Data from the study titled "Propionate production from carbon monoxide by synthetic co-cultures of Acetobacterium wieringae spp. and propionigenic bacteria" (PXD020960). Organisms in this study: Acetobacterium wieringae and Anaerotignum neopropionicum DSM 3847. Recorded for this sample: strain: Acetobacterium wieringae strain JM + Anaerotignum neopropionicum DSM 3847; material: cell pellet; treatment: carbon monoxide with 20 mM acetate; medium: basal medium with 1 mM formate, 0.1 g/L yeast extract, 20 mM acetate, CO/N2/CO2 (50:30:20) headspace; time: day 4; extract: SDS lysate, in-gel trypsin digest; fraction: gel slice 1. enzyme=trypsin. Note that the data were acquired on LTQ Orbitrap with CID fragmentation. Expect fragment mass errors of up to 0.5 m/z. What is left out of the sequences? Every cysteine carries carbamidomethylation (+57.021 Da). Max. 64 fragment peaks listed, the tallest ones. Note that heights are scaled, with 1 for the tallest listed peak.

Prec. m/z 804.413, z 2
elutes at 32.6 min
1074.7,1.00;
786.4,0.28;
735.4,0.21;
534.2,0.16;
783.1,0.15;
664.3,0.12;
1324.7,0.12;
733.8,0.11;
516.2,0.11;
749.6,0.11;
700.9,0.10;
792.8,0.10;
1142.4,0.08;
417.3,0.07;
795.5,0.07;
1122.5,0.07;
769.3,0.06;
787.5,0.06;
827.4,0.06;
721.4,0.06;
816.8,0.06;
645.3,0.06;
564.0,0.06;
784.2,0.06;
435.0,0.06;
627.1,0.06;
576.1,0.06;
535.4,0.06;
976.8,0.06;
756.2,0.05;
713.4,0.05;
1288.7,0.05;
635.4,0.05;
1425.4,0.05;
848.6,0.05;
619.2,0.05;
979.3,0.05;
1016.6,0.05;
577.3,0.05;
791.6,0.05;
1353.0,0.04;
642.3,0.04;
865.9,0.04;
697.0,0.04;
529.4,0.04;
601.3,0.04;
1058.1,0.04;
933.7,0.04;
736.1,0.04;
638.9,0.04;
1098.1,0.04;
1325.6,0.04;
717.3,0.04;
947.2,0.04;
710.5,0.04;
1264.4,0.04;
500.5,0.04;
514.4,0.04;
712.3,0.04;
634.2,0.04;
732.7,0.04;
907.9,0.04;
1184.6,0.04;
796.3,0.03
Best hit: LAVSYPEIAEMQTR
Chance of being right: 0.99
Calculated monoisotopic mass: 1606.8025 Da; Matched intensity: 36%; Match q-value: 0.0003; Protein match: Pyruvate, phosphate dikinase (ppdK, A0A136WJ78); Taxon: Anaerotignum neopropionicum; Order not shown by the fragments: L1-V3, S4-Y5, P6-E7, E10-R14
Ion assignments:
516.2 b5-H2O
534.2 b5
664.3 y5
735.4 y6
848.6 y7
1074.7 y9
1324.7 y11
1325.6 y11 isotope